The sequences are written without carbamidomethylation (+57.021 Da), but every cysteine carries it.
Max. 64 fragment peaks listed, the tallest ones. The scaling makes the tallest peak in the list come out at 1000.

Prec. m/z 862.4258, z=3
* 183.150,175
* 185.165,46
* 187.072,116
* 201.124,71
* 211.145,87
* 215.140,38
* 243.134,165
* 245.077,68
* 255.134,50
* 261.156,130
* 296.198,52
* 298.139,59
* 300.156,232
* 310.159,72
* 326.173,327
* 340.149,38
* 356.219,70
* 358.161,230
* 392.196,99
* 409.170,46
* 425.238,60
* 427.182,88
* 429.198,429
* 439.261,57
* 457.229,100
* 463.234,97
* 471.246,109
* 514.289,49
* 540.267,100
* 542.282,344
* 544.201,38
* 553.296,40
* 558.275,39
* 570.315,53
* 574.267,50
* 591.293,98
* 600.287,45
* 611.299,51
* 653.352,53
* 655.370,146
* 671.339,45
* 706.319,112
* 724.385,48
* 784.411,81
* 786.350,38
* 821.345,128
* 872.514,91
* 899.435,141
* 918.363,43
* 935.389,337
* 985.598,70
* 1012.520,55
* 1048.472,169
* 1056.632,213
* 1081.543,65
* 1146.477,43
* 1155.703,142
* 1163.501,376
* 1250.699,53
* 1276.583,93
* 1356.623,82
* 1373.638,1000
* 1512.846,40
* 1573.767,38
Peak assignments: 183.150 int. LP-CO, 187.072 b_2, 201.124 int. IS, 211.145 int. LP, 215.140 int. LE-CO, 243.134 int. LE, 245.077 int. ED, 261.156 y_2, 300.156 b_3, 326.173 int. PID, 340.149 int. IED-H2O, 356.219 int. LEI, 358.161 int. IED, 392.196 y_3, 429.198 b_4, 463.234 y_4, 471.246 int. IIED, 514.289 a_5, 542.282 b_5, 553.296 int. PIDIN, 574.267 y_5-NH3, 591.293 y_5, 655.370 b_6, 706.319 y_6, 784.411 b_7, 821.345 y_7, 899.435 b_8, 918.363 y_8-NH3, 935.389 y_8, 1012.520 b_9, 1048.472 y_9, 1081.543 b_10-H2O, 1146.477 y_10-NH3, 1163.501 y_10, 1276.583 y_11, 1356.623 y_12-NH3, 1373.638 y_12, 1573.767 y_14
Sequence: DALEIIEDISLPIDINDDQAMNK
Conf.: secure
Modified residues: none
Calculated monoisotopic mass: 2584.2578 Da
Matched intensity: 77%
Bonds covered: 19 of 22
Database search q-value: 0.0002
Taxon: Sordaria macrospora
Order not fixed by the main ion series: D1-A2, S10-L11, N22-K23

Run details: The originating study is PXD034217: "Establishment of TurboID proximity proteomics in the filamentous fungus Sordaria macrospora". Derived from Sordaria macrospora. Sample details: material: mycelium; medium: Sordaria Westergaard's medium with 50 nM biotin and 40 mg/L arginine; time: 4 days growth; treatment: biotin boost 10 µM, 30 min; extract: biotin affinity purification (Strep-Tactin). Proteins were proteolysed with trypsin. The measurements were made on Q Exactive HF. Peaks come from MaxQuant's processed lists, in which most multiply charged fragments are given as 1+.